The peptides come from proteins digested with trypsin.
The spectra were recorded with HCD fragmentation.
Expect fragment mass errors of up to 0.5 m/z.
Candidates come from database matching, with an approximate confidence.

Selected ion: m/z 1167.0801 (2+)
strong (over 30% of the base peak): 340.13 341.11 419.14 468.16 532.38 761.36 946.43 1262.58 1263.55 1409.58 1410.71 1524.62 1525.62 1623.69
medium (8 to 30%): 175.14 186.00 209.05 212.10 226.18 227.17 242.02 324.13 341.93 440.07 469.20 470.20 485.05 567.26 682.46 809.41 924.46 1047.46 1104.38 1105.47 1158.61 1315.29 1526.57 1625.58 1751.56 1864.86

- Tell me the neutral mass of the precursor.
  (m/z − 1.00728) × 2 = 2332.146 Da.

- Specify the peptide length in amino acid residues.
  Number of residues: 22.

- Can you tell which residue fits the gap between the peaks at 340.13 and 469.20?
  Observed difference: 129.07. Matching residue: glutamate (E). Residue mass: 129.04.

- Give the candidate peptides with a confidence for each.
  1. KNPELQVDFGTGTGQGGDIPFR (prob. 99%)

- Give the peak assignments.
  y1	175.14
y3	419.14
y4	532.38
y7	761.36
y9	946.43
y10	1047.46
y11	1104.38
y13	1262.58
y14	1409.58
y15	1524.62
y16	1623.69
y18	1864.86
b3	340.13
b4	469.20
b7	809.41
b8	924.46
b2-17	226.18
a6	682.46
y13+i	1263.55
y14+i	1410.71
y15+i	1525.62

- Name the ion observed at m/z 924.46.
  It is b8 at m/z 924.46: the first 8 residues (KNPELQVD), charge 1+.